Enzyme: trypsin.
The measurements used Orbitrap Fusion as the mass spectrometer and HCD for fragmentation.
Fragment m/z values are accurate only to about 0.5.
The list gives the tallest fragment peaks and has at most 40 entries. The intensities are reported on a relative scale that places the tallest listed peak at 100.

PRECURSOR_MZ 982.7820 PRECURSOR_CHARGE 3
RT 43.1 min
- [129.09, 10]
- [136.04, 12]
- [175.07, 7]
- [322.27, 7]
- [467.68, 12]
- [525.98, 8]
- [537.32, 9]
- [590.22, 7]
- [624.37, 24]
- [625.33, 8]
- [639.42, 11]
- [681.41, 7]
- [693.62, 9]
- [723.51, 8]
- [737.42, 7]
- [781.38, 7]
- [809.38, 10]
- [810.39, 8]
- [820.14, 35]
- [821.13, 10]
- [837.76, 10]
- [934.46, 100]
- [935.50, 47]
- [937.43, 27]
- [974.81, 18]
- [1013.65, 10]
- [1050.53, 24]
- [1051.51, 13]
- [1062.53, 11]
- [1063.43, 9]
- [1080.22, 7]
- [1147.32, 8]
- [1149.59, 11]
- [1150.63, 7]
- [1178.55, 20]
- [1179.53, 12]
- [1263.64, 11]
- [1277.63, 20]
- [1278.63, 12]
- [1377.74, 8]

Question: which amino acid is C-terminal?
Arginine, i.e. R.

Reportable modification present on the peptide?
The answer is no.

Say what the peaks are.
175.07 = y_1 +R, 322.27 = y_2 +F, 537.32 = y_4 +SQ, 624.37 = y_5 +S, 723.51 = y_6 +V, 934.46 = y_8 +PN, 1062.53 = y_9 +Q, 1149.59 = y_10 +S, 1263.64 = y_12 +GG, 681.41 = b_6, 809.38 = b_7 +Q, 937.43 = b_8 +Q, 1050.53 = b_9 +I, 525.98 = b_9²⁺, 1178.55 = b_10 +Q, 590.22 = b_10²⁺, 1277.63 = b_11 +V, 639.42 = b_11²⁺, 781.38 = a_7, 136.04 = immonium Y, 625.33 = y_5+i, 935.50 = y_8+i, 1051.51 = b_9+i, 1063.43 = y_9+i, 1150.63 = y_10+i, 1179.53 = b_10+i, 1278.63 = b_11+i

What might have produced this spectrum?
{"DHANDQQQIQVYENGGSQPNVSSQFR": 0.99}

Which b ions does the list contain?
b6, b7, b8, b9, b10 and b11.

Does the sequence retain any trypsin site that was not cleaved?
Count: 0.

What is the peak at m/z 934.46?
That's y_8 at m/z 934.46, in other words the last 8 residues (PNVSSQFR), charge 1+.